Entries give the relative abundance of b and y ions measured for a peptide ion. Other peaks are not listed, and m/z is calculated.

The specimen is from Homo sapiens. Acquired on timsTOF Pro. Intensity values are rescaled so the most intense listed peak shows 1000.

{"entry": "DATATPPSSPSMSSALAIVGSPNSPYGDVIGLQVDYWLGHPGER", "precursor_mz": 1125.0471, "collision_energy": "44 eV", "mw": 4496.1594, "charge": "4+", "peak_list": {"288.119": [246, "b3"], "359.156": [261, "b4"], "458.236": [318, "y4"], "460.204": [861, "b5"], "557.257": [62, "b6"], "557.775": [636, "y9++"], "595.295": [328, "y5"], "652.316": [51, "y6"], "654.309": [359, "b7"], "741.341": [118, "b8"], "765.400": [395, "y7"], "828.373": [272, "b9"], "1006.005": [1000, "y18++"], "1114.543": [297, "y9"], "1179.579": [256, "y21++"], "1285.127": [390, "y23++"], "1328.643": [528, "y24++"], "1357.154": [318, "y25++"], "1388.600": [215, "b15"], "1406.688": [379, "y26++"]}}

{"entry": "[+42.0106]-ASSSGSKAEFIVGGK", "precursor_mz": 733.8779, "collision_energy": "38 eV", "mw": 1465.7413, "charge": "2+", "peak_list": {"261.156": [699, "y3"], "360.224": [1000, "y4"], "473.308": [574, "y5"], "519.205": [522, "b6"], "620.377": [493, "y6"], "718.337": [132, "b8"], "749.419": [463, "y7"], "820.456": [448, "y8"], "847.379": [257, "b9"], "948.551": [559, "y9"], "994.448": [404, "b10"], "1035.583": [191, "y10"], "1107.532": [434, "b11"], "1206.600": [191, "b12"], "1266.669": [368, "y13"]}}

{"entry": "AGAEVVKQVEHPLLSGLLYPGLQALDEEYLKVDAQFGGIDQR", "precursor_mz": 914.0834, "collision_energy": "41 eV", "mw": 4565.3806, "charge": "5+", "peak_list": {"303.178": [271, "y2"], "418.204": [509, "y3"], "428.214": [239, "b5"], "460.733": [572, "y8++"], "527.282": [509, "b6"], "531.289": [598, "y4"], "574.807": [453, "b11++"], "588.310": [459, "y5"], "645.331": [585, "y6"], "655.377": [560, "b7"], "679.875": [547, "b13++"], "723.889": [522, "y13++"], "736.417": [591, "b14++"], "779.933": [786, "b15++"], "792.400": [333, "y7"], "808.444": [723, "b16++"], "864.986": [503, "b17++"], "920.458": [69, "y8"], "921.528": [1000, "b18++"], "934.463": [415, "y16++"], "991.496": [314, "y9"], "991.976": [365, "y17++"], "1003.060": [409, "b19++"], "1048.518": [447, "y18++"], "1080.097": [459, "b21++"], "1084.037": [484, "y19++"], "1106.522": [271, "y10"], "1136.639": [705, "b22++"], "1148.066": [509, "y20++"], "1148.606": [484, "b11"], "1200.668": [472, "b23++"], "1205.591": [453, "y11"], "1233.119": [484, "y22++"], "1281.645": [490, "y23++"], "1333.686": [333, "y12"]}}

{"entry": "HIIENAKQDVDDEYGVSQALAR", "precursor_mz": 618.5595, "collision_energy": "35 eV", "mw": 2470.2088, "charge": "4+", "peak_list": {"359.240": [331, "y3"], "364.234": [423, "b3"], "430.277": [677, "y4"], "493.277": [1000, "b4"], "525.272": [277, "b9++"], "558.336": [685, "y5"], "607.320": [362, "b5"], "632.320": [631, "b11++"], "645.368": [431, "y6"], "678.357": [662, "b6"], "689.833": [954, "b12++"], "754.355": [569, "b13++"], "801.458": [723, "y8"], "864.397": [746, "b15++"], "934.510": [461, "b8"], "957.447": [823, "b17++"], "964.521": [261, "y9"], "1537.713": [69, "y14"]}}

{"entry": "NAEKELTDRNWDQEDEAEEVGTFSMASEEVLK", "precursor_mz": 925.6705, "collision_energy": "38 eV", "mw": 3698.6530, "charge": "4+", "peak_list": {"488.308": [707, "y4"], "570.784": [621, "y10++"], "704.383": [578, "y6"], "775.420": [689, "y7"], "828.395": [526, "y15++"], "906.460": [259, "y8"], "922.906": [862, "b15++"], "987.427": [1000, "b16++"], "993.492": [354, "y9"], "1151.988": [802, "b19++"], "1280.557": [862, "b22++"]}}

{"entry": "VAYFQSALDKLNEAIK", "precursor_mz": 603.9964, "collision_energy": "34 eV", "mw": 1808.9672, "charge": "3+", "peak_list": {"260.197": [450, "y2"], "557.827": [850, "y10++"], "574.320": [717, "y5"], "601.343": [725, "y11++"], "665.372": [567, "y12++"], "687.404": [300, "y6"], "738.906": [917, "y13++"], "815.499": [675, "y7"], "820.438": [1000, "y14++"], "855.957": [717, "y15++"], "930.525": [758, "y8"], "1043.609": [817, "y9"], "1201.679": [475, "y11"], "1329.737": [317, "y12"]}}

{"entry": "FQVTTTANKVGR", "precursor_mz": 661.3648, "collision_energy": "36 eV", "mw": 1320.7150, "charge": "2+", "peak_list": {"276.134": [654, "b2"], "375.203": [1000, "b3"], "573.347": [721, "y5"], "644.384": [346, "y6"], "745.432": [88, "y7"], "846.479": [287, "y8"], "947.527": [596, "y9"], "1046.595": [434, "y10"]}}

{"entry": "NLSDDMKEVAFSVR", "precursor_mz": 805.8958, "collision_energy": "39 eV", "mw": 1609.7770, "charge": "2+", "peak_list": {"361.219": [951, "y3"], "545.220": [841, "b5"], "579.325": [1000, "y5"], "804.356": [476, "b7"], "807.436": [659, "y7"], "935.531": [329, "y8"], "1032.467": [378, "b9"], "1066.571": [841, "y9"], "1181.598": [659, "y10"], "1250.572": [878, "b11"]}}